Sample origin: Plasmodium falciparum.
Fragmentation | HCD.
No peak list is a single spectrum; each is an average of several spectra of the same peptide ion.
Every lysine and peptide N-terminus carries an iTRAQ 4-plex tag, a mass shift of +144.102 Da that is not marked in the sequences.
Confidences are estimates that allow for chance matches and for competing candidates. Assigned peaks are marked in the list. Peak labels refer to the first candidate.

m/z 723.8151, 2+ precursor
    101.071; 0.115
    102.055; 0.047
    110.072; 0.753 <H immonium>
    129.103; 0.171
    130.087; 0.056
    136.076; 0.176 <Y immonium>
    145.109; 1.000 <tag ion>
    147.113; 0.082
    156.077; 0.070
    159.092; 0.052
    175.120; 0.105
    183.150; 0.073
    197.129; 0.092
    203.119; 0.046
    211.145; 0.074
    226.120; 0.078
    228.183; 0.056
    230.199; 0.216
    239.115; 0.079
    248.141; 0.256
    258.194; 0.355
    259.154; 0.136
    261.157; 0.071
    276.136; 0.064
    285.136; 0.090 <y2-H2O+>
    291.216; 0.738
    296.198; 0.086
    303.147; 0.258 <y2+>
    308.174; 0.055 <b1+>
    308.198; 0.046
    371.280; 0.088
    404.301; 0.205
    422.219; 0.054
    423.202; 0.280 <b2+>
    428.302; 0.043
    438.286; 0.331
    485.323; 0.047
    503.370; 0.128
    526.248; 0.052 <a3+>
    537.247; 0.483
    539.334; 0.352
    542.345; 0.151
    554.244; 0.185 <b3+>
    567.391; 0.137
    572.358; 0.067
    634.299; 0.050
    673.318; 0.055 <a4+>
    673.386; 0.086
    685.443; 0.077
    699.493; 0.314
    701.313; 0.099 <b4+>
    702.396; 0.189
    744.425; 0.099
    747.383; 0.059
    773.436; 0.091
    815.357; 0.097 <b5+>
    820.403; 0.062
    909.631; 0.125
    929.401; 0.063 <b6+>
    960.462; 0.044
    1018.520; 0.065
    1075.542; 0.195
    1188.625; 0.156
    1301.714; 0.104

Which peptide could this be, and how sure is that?
YDMFNNNTHF 99%